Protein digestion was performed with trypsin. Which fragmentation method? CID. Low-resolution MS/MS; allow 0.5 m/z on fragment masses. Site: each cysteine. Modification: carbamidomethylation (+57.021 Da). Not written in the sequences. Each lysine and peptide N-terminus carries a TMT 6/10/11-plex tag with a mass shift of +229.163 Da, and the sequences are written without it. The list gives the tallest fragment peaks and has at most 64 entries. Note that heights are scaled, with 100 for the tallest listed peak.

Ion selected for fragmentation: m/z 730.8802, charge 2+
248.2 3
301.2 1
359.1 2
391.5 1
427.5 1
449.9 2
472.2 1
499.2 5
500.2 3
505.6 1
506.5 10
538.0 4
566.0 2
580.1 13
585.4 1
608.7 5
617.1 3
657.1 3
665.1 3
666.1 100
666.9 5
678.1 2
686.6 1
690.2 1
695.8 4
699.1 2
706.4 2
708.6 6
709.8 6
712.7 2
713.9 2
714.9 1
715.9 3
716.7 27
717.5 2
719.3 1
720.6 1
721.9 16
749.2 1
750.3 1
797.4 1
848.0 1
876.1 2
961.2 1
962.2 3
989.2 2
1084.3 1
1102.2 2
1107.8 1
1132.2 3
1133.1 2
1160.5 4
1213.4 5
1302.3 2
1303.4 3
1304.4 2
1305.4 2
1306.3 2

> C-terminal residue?
Arginine [R].

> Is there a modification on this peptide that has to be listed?
Negative.

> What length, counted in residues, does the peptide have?
The peptide has 10 residues.

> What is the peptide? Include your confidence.
EIICSWNPGR
Chance of being right: 95%

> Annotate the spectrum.
721.9 -> precursor-H2O^2 | 1132.2 -> b7 | 359.1 -> b1 | 876.1 -> y7 | 1133.1 -> b7 iso1

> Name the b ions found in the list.
b1 and b7.

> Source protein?
Leukemia inhibitory factor receptor (Lifr, P42703), residues 343 to 352.

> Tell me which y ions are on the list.
y7.

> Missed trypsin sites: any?
Missed cleavages: none.